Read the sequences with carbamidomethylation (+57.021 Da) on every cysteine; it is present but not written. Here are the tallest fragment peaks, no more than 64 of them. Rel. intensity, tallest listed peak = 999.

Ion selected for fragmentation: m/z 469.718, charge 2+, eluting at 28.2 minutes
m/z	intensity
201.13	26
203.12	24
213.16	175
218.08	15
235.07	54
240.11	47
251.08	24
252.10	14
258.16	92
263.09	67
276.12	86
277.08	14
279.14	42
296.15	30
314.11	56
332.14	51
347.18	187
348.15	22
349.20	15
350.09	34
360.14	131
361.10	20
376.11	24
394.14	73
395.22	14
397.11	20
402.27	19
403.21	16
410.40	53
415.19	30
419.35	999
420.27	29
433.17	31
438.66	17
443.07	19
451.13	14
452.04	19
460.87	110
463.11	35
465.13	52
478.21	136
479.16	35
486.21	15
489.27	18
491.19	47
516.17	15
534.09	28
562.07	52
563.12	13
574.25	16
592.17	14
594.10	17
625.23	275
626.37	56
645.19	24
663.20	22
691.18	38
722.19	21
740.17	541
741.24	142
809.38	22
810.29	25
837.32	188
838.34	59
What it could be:
- TPDFMAEK - confident, 99%
Molecular formula: C41H63N9O14S
Protein match: Alkaline phosphatase 3 (phoB, P19405)
Location: 349-356
Residues the ladder does not order: E7-K8
Fragment matches: y2-H2O 258.16, y2 276.12, b3-H2O 296.15, b3 314.11, y3 347.18, y7++ 419.35, a4 433.17, p-H2O++ 460.87, y4 478.21, y4 isotope 479.16, b5 592.17, y5 625.23, y5 isotope 626.37, b6-H2O 645.19, b6 663.20, y6-H2O 722.19, y6 740.17, y6 isotope 741.24, y7 837.32, y7 isotope 838.34

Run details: Biological source: Bacillus subtilis subsp. subtilis NCIB 3610 = ATCC 6051 = DSM 10. Sample conditions: strain: NCIB 3610; material: pellicle biofilm cells; time: 28 h. Digestion protease: trypsin. Dissociation method: HCD. Fragment masses are of low resolution, good to about 0.5 m/z.